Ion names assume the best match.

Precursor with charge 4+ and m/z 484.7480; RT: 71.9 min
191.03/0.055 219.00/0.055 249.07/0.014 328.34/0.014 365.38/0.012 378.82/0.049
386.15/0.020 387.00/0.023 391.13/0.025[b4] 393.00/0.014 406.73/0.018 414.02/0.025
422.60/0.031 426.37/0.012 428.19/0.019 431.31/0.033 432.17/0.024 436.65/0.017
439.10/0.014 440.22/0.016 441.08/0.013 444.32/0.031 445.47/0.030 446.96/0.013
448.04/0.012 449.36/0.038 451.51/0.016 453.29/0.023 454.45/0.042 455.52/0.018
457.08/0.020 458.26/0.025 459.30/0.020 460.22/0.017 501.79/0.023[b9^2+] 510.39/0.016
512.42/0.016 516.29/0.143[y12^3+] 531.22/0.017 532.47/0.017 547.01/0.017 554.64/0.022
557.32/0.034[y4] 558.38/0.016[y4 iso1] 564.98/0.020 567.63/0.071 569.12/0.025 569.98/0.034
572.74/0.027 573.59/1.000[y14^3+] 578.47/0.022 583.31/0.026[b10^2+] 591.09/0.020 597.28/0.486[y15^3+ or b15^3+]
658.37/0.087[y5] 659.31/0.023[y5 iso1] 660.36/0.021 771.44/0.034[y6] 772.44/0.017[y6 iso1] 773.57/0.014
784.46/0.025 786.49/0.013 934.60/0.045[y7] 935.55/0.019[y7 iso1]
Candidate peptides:
* FAGDDRNLIYITC[+57.0215]HLK (confidence 99%)
Elemental formula: C86H134N24O25S
Calculated mass: 1934.9673 Da
Mass error: -2.3 ppm
Share of listed intensity explained: 63%
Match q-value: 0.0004
Protein: Zona pellucida sperm-binding protein 3 (ZP3L2, A0A8V0ZDY9)
Organism: Gallus gallus
Observed mass: 1934.963 Da
Stretches of unproven order: F1-A2, G3-D4, D5-I9, C13-K16

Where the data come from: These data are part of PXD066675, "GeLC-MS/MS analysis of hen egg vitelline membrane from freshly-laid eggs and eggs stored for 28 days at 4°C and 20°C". The sample was taken from Gallus gallus. Recorded for this sample: strain: Lohmann Tradition laying hens; material: egg vitelline membrane; time: 0 days (freshly laid); treatment: none (freshly laid). Digestion protease: trypsin. Tandem mass spectra were obtained on LTQ Orbitrap Velos. Expect fragment mass errors of up to 0.5 m/z.